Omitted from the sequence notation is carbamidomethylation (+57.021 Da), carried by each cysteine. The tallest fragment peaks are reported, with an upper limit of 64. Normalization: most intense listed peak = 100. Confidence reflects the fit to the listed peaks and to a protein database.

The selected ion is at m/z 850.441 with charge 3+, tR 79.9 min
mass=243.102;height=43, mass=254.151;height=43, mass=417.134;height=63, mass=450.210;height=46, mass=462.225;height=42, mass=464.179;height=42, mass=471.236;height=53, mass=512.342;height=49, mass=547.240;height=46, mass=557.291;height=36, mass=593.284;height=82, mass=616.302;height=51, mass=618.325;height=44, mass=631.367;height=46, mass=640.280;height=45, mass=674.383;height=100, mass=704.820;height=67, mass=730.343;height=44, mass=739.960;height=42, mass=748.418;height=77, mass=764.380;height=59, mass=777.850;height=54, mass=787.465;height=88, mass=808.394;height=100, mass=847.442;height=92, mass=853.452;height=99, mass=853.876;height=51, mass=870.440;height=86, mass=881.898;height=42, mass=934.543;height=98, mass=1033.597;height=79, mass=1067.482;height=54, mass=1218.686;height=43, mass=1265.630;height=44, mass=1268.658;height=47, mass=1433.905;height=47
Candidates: {"LLTALNECTEWGQVFILDALSR": "90%"}
Monoisotopic mass: 2548.2996 Da; Matched intensity: 24%; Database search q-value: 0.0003; Observed mass: 2548.301 Da; Residues the ladder does not order: L1-L5, N6-W11, G12-Q13, L17-R22
Explained peaks: 471.236 is int(WGQV), 512.342 is b5, 674.383 is y6, 787.465 is y7, 934.543 is y8, 1033.597 is y9, 1218.686 is y11

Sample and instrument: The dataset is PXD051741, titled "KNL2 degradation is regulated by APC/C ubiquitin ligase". The sample under study is from Arabidopsis thaliana. The proteins were cleaved with trypsin. The instrument was maXis.